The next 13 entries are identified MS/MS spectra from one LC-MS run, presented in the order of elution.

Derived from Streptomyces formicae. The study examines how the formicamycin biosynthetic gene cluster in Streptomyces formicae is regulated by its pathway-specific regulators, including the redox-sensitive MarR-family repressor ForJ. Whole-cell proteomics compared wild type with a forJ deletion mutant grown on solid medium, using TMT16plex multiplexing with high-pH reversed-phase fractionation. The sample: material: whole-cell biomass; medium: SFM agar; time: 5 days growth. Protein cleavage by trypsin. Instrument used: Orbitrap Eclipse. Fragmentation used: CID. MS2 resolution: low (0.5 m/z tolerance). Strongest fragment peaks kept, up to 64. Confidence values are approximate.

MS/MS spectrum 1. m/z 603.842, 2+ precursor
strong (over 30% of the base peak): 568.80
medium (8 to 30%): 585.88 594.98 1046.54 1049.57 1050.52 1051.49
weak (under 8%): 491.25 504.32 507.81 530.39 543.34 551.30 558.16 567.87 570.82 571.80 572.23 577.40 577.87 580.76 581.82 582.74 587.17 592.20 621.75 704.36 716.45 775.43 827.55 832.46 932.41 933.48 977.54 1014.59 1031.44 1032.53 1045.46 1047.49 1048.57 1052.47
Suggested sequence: [TMTpro]-GENGIGTVR 90%
Formula: C44[13C]7H88N14[15N]2O17 | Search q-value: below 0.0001
Identified fragments: b2 at 491.25; a3 at 577.40; precursor-18^2 at 594.98; y7 at 716.45; b5 at 775.43; b8 at 1032.53

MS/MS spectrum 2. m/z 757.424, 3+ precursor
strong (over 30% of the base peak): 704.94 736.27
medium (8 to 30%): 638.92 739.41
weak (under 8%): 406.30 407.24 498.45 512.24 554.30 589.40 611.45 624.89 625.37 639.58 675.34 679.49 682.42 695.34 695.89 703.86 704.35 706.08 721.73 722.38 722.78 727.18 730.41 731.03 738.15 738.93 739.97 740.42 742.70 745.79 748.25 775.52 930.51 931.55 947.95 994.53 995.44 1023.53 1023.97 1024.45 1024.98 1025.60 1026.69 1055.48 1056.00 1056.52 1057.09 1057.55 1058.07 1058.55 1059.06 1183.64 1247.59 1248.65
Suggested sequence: [TMTpro]-ATNK[TMTpro]PGVPAM[Oxidation]AQAYAR 90%
Formula: C87[13C]14H166N24[15N]4O28S | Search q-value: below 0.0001
Identified fragments: b7^2 at 638.92; y9 at 994.53; y9 isotope at 995.44; b4 at 1023.53; y12 at 1247.59; y12 isotope at 1248.65

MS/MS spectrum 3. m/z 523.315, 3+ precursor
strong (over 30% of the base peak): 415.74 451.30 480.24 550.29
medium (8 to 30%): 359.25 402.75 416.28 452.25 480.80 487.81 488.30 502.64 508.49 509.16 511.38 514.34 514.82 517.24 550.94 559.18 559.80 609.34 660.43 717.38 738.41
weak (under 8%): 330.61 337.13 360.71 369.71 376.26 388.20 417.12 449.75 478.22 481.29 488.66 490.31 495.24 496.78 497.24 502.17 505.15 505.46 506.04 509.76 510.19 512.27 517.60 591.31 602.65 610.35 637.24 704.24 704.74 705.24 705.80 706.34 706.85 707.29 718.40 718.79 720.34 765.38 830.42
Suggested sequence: [TMTpro]-AAAAAGLESAK[TMTpro] 99%
Formula: C56[13C]14H120N14[15N]4O21 | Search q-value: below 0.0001
Identified fragments: b6^2 at 359.25; b1 at 376.26; b7^2 at 415.74; y1 at 451.30; y1 isotope at 452.25; b8^2 at 480.24; b9-18^2 at 514.82; b10-18^2 at 550.29; b10^2 at 559.18; y3-18 at 591.31; y3 at 609.34; y3 isotope at 610.35; b5 at 660.43; b6 at 717.38; b6 isotope at 718.40; y4 at 738.41; b7 at 830.42

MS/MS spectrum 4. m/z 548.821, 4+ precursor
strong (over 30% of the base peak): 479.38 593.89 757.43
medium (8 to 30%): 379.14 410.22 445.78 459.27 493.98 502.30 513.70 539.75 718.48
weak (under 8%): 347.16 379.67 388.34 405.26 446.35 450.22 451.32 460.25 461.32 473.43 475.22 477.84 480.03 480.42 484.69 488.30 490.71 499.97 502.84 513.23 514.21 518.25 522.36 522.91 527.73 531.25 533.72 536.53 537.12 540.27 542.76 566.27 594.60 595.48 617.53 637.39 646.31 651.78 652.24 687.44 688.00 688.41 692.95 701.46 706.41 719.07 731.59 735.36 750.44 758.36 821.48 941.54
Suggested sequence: [TMTpro]-SAENLALK[TMTpro]PVNGTNR 90%
Formula: C82[13C]14H164N24[15N]4O29 | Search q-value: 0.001
Identified fragments: y7^2 at 379.14; b5^2 at 410.22; b6^2 at 445.78; b7^2 at 502.30; y10^2 at 687.44; b4 at 706.41; b8^2 at 718.48; y7 at 757.43; y7 isotope at 758.36

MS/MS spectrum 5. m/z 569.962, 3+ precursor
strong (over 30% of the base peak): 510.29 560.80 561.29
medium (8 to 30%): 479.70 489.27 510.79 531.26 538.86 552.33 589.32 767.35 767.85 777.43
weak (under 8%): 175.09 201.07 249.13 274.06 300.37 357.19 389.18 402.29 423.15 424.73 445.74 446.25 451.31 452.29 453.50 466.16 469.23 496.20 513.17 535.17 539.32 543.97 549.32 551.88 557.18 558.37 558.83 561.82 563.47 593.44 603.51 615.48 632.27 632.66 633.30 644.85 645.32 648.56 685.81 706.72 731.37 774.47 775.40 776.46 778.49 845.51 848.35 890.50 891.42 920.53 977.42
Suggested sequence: [TMTpro]-DEVEAEVTEQVR 90%
Formula: C65[13C]7H119N17[15N]2O28 | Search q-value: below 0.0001
Identified fragments: y1 at 175.09; y2 at 274.06; y3 at 402.29; y8^2 at 466.16; b6^2 at 489.27; y4-18 at 513.17; y4 at 531.26; b7^2 at 538.86; b2 at 549.32; b8^2 at 589.32; y5 at 632.27; y6 at 731.37; b11^2 at 767.35; b4 at 777.43; b4 isotope at 778.49; b6 at 977.42

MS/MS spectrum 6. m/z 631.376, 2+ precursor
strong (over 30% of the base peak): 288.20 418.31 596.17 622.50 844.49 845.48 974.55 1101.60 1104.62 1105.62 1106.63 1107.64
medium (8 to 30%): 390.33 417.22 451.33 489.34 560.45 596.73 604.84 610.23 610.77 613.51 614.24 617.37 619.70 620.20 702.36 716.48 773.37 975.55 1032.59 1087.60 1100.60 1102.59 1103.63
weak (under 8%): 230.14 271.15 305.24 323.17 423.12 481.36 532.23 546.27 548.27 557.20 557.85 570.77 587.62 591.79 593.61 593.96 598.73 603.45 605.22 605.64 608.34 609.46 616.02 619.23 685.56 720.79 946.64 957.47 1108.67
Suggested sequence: [TMTpro]-LAAGVEELR 99%
Formula: C49[13C]7H97N13[15N]2O17 | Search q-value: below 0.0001
Identified fragments: y2-17 at 271.15; y2 at 288.20; y5^2 at 323.17; a1 at 390.33; y3 at 417.22; b1 at 418.31; b2 at 489.34; y4 at 546.27; b3 at 560.45; b4 at 617.37; precursor-18^2 at 622.50; y6 at 702.36; b5 at 716.48; y7 at 773.37; y8 at 844.49; a7 at 946.64; b7-17 at 957.47; b7 at 974.55; b7 isotope at 975.55; b8 at 1087.60

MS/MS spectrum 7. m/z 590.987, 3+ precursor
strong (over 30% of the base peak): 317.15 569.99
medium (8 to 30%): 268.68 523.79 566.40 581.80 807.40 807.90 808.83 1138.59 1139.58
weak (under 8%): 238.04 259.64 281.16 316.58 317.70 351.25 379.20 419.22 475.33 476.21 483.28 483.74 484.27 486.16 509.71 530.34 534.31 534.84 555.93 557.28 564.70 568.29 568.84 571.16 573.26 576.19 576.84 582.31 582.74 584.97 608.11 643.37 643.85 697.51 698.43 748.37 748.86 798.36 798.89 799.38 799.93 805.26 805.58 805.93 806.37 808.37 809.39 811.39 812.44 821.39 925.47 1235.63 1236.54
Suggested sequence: [TMTpro]-GRDGFEFTAPITR 99%
Formula: C73[13C]7H124N20[15N]2O23 | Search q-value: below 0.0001
Identified fragments: b3^2 at 317.15; b6^2 at 483.74; y4 at 486.16; y10^2 at 569.99; b9^2 at 643.37; b11^2 at 748.37; b12^2 at 798.89; y7 at 805.58; y10 at 1138.59; y10 isotope at 1139.58; y11-18 at 1235.63; y11-18 isotope at 1236.54

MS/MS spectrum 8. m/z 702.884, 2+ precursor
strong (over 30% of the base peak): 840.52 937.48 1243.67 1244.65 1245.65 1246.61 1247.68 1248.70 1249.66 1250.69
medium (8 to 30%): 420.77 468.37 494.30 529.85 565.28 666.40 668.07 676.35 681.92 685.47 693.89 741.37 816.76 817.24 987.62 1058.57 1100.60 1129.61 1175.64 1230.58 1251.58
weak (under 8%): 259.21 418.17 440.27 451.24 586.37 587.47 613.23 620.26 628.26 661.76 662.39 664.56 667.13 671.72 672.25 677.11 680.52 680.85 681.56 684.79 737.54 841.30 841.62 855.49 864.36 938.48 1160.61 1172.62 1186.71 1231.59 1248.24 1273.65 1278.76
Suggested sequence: [TMTpro]-YC[Carbamidomethyl]LVFAATR 99%
Formula: C58[13C]7H102N14[15N]2O16S | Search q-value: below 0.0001
Identified fragments: y2-17 at 259.21; y4 at 418.17; a1 at 440.27; b1 at 468.37; y5 at 565.28; b2 at 628.26; precursor-18^2 at 693.89; b3 at 741.37; b4 at 840.52; y8 at 937.48; y8 isotope at 938.48; b5 at 987.62; b6 at 1058.57; b7 at 1129.61; b8 at 1230.58; b8 isotope at 1231.59

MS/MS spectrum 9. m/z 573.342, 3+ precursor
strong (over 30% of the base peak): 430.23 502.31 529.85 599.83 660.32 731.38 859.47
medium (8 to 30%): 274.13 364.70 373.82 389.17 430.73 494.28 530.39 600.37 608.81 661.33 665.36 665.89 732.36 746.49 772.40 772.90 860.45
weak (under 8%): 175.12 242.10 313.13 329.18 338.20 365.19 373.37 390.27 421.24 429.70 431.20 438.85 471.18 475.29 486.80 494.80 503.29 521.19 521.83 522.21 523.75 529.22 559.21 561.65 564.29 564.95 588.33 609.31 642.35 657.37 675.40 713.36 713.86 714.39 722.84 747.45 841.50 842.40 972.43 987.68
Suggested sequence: [TMTpro]-AVISALQASAIDVR 99%
Formula: C69[13C]7H133N19[15N]2O23 | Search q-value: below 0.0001
Identified fragments: y1 at 175.12; y2 at 274.13; b5^2 at 373.82; y3 at 389.17; y3 isotope at 390.27; y8-18^2 at 421.24; y8^2 at 430.23; b2 at 475.29; y9^2 at 486.80; b7^2 at 494.28; y4 at 502.31; y4 isotope at 503.29; y10^2 at 522.21; b8^2 at 529.85; b9-18^2 at 564.29; b3 at 588.33; b10-18^2 at 599.83; b10^2 at 608.81; y6 at 660.32; y6 isotope at 661.33; b11^2 at 665.36; b4 at 675.40; b12-18^2 at 713.86; b12^2 at 722.84; y7 at 731.38; y7 isotope at 732.36; b5 at 746.49; b5 isotope at 747.45; b13^2 at 772.90; y8 at 859.47; y8 isotope at 860.45

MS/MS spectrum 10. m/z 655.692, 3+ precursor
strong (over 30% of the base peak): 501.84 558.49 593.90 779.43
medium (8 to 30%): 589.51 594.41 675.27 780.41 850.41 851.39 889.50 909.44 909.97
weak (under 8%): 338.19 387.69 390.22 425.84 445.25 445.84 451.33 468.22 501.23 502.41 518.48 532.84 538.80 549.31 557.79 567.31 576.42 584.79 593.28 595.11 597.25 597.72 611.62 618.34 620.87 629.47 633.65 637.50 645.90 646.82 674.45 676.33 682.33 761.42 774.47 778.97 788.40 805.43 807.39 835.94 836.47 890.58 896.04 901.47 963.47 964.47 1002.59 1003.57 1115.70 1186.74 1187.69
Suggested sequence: [TMTpro]-GDVVVDLLAPDGTAYR 99%
Formula: C81[13C]7H142N20[15N]2O28 | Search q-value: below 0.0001
Identified fragments: y2 at 338.19; y7^2 at 390.22; y8^2 at 425.84; b7^2 at 501.84; b8^2 at 558.49; b9^2 at 593.90; y12^2 at 645.90; b4 at 675.27; b4 isotope at 676.33; y7-18 at 761.42; y7 at 779.43; y7 isotope at 780.41; b14-18^2 at 805.43; y8 at 850.41; y8 isotope at 851.39; b6 at 889.50; b6 isotope at 890.58; y9 at 963.47; y9 isotope at 964.47; b7 at 1002.59; b7 isotope at 1003.57; b8 at 1115.70; b9 at 1186.74; b9 isotope at 1187.69

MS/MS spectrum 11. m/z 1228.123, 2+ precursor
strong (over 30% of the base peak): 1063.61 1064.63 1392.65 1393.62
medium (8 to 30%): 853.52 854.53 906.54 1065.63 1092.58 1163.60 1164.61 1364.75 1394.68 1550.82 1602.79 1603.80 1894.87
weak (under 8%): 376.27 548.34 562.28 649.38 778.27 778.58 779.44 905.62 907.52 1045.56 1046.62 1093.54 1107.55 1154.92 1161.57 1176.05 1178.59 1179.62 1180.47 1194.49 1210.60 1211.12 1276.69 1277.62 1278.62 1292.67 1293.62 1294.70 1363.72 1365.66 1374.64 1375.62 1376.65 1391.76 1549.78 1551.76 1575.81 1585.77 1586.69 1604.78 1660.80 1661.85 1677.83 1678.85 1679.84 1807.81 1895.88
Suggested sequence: [TMTpro]-AWSEQWANDPLPGTYFLR 99%
Formula: C109[13C]7H164N26[15N]2O31 | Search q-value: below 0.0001
Identified fragments: b1 at 376.27; b2 at 562.28; b3 at 649.38; b4 at 778.58; y7 at 853.52; b5 at 906.54; b5 isotope at 907.52; y9-18 at 1045.56; y9-17 at 1046.62; y9 at 1063.61; a6 at 1064.63; b6 at 1092.58; b6 isotope at 1093.54; y10-17 at 1161.57; b7 at 1163.60; y10 at 1178.59; b8 at 1277.62; b8 isotope at 1278.62; y11 at 1292.67; y12 at 1363.72; a9 at 1364.75; b9-18 at 1374.64; b9-17 at 1375.62; b9-17 isotope at 1376.65; b9 at 1392.65; y13 at 1549.78; b11-17 at 1585.77; b11-17 isotope at 1586.69; b11 at 1602.79; y14-17 at 1660.80; y14 at 1677.83

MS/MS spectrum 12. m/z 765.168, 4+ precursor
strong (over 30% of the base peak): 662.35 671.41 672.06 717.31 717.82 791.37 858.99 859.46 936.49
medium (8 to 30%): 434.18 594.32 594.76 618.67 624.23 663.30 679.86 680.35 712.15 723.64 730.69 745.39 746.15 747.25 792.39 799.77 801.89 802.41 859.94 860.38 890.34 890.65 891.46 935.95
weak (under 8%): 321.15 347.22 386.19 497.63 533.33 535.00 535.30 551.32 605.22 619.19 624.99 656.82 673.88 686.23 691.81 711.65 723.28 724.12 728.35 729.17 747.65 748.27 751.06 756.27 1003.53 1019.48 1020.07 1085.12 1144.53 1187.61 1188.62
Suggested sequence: [TMTpro]-DDK[TMTpro]LDFFLNPGPSLVEPAFATR 99%
Formula: C129[13C]14H219N29[15N]4O40 | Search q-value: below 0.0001
Identified fragments: y3 at 347.22; b2 at 535.30; y11^2 at 594.32; y6 at 662.35; y6 isotope at 663.30; y13^2 at 671.41; y14^2 at 728.35; b7^2 at 745.39; y7 at 791.37; y7 isotope at 792.39; b8^2 at 802.41; b9^2 at 859.46; y8 at 890.34; b11^2 at 936.49; y9 at 1003.53; y11 at 1187.61; y11 isotope at 1188.62

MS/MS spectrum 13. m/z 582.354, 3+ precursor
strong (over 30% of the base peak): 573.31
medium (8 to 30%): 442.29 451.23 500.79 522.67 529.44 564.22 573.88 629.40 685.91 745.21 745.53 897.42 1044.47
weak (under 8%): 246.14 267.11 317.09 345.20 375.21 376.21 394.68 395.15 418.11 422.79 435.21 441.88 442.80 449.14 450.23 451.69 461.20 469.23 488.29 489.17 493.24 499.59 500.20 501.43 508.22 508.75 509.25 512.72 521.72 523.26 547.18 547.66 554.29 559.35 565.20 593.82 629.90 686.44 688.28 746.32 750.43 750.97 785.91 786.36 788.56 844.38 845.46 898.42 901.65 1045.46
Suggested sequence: [TMTpro]-VGLLTLVGEAIEAR 90%
Formula: C72[13C]7H138N18[15N]2O23 | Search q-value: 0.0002
Identified fragments: y2 at 246.14; y3 at 375.21; y8^2 at 422.79; b6^2 at 451.23; y4 at 488.29; y4 isotope at 489.17; b7^2 at 500.79; b8^2 at 529.44; y5 at 559.35; b10^2 at 629.40; b11^2 at 685.91; y6 at 688.28; y7 at 745.21; b12^2 at 750.43; y8 at 844.38; y8 isotope at 845.46